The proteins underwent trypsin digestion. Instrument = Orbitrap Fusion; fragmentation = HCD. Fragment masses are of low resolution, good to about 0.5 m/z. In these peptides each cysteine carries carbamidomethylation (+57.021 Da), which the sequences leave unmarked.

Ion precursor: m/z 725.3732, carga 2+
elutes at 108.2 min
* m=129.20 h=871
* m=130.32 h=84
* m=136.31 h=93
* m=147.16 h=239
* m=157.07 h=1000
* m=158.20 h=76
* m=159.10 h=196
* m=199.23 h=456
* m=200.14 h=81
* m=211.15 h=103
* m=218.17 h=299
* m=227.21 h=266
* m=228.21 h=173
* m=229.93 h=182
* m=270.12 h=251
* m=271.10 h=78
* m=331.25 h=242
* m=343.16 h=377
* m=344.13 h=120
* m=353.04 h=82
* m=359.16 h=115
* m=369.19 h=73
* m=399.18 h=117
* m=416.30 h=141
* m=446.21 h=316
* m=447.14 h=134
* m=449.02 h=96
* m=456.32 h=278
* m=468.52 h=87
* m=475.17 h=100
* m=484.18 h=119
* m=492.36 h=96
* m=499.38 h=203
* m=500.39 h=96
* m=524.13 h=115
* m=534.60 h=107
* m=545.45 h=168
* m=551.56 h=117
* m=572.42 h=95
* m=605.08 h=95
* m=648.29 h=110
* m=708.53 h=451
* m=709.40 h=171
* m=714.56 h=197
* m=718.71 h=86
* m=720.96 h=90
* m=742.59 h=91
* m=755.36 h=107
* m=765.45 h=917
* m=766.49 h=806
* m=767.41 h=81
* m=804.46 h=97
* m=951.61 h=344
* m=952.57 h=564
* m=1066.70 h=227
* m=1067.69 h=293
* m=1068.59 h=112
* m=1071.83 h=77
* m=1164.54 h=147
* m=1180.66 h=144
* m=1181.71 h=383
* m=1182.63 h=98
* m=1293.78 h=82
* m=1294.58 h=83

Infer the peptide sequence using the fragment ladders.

The neutral mass is 1448.732 Da for the 2+ precursor at m/z 725.3732.

y series, C-terminal residue first, counted from water plus a proton (19.018):
y1 147.16: +128.14 = K/Q
y2 218.17: +71.01 = A
y3 331.25: +113.08 = L/I
y4 446.21: +114.96 = D
y5 545.45: +99.24 = V
y6 708.53: +163.08 = Y
y7 765.45: +56.92 = G
y8 951.61: +186.16 = W
y9 1066.70: +115.09 = D
y10 1180.66: +113.96 = N
y11 1293.78: +113.12 = L/I
Delta mass, final y ion to intact peptide (MH+): 155.96 = a gap consistent with R, or G + V

b series, read from the N-terminus, starting from a proton (1.007):
b? 157.07: +156.06 = a gap consistent with R, or G + V
b? 270.12: +113.05 = L/I
b? 499.38: +229.26 = a gap consistent with D + N, or K/Q + T
b? 742.59: +243.21 = a gap consistent with D + K/Q, or E + N, or G + W, or R + S

These singly charged ions give only part of the sequence: <gap 156.06>LNDWGYVDLA(K/Q). Mass does not tell L from I, so L stands for either.

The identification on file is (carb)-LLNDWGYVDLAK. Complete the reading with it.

Gap 156.06 -> (carb)-L (156.090)
The whole peptide comes to 1448.730 Da, against 1448.732 measured.

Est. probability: 90%
Assignments:
157.07 → b1
765.45 → y7
129.20 → a1
708.53 → y6
951.61 → y8
446.21 → y4
218.17 → y2
270.12 → b2
331.25 → y3
147.16 → y1
1066.70 → y9
499.38 → b4
159.10 → imm W
709.40 → y6 isotope
545.45 → y5
1180.66 → y10
136.31 → imm Y
742.59 → b6
1294.58 → y11 isotope
1293.78 → y11